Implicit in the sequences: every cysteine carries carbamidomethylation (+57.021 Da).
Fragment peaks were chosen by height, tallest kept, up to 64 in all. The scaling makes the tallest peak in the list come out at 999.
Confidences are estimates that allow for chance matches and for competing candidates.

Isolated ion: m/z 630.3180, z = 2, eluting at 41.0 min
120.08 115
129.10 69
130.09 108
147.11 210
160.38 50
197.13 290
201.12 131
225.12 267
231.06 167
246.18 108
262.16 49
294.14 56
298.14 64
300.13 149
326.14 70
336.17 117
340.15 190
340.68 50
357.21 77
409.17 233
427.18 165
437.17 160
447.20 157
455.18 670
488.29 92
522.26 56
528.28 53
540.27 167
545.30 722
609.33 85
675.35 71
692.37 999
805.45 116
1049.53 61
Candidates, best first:
#1 [Gln->pyro-Glu]-QLDDIFGNQVK | 0.99
Modifications: cyclisation to pyroglutamate on the N-terminus
Elemental formula: C56H86N14O19
Mass error: +1.7 ppm
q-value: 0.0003
Residues whose order the peaks leave open: Q1-L2, N8-Q9
What each peak is: y1 147.11, y2 246.18, y4 488.29, y5 545.30, y6 692.37, y7 805.45, b2 225.12, b3 340.15, b4 455.18, y1-H2O 129.10, y1-NH3 130.09, y3-NH3 357.21, y5-NH3 528.28, y6-NH3 675.35, b4-H2O 437.17, a2 197.13, a4 427.18, int(DD) 231.06, int(GNQ) 300.13, int(FGNQ) 447.20, imm. F 120.08

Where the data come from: The protease used was trypsin. Instrument and fragmentation method: Q Exactive HF, HCD.